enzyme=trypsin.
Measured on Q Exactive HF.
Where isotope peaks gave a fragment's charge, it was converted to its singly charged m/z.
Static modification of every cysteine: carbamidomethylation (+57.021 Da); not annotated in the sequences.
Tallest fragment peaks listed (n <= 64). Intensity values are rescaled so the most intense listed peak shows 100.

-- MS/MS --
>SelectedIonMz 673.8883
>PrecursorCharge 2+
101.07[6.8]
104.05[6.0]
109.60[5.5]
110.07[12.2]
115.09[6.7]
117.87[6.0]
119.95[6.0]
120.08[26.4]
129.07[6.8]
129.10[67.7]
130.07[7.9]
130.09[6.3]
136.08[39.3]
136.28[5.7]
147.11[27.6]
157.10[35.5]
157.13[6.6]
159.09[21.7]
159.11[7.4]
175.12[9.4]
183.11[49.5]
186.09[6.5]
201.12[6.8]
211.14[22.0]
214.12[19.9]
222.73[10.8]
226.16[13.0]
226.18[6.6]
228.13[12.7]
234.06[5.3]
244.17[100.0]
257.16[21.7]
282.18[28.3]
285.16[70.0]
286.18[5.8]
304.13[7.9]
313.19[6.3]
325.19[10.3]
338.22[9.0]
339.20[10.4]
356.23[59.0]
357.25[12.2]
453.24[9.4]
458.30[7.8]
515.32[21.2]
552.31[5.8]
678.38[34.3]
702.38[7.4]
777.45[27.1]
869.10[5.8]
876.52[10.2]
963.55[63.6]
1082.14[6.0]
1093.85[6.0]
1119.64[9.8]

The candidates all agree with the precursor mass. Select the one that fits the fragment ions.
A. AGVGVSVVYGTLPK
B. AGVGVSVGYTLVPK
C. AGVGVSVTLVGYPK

AGVGVSVVYGTLPK, option A.

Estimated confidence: very high, 99%
Identified fragments: 147.11 [y1 +K], 244.17 [y2 +P], 357.25 [y3 +L], 458.30 [y4 +T], 515.32 [y5 +G], 678.38 [y6 +Y], 777.45 [y7 +V], 876.52 [y8 +V], 963.55 [y9 +S], 1119.64 [y11 +GV], 129.07 [b2 +AG], 228.13 [b3 +V], 285.16 [b4 +G], 129.10 [y1-H2O], 130.09 [y1-NH3], 226.16 [y2-H2O], 453.24 [b6-H2O], 552.31 [b7-H2O], 101.07 [a2], 257.16 [a4], 157.10 [internal GV], 211.14 [internal LP], 214.12 [internal GVG], 286.18 [internal VSV], 313.19 [internal GVGV], 136.08 [imm(Y)]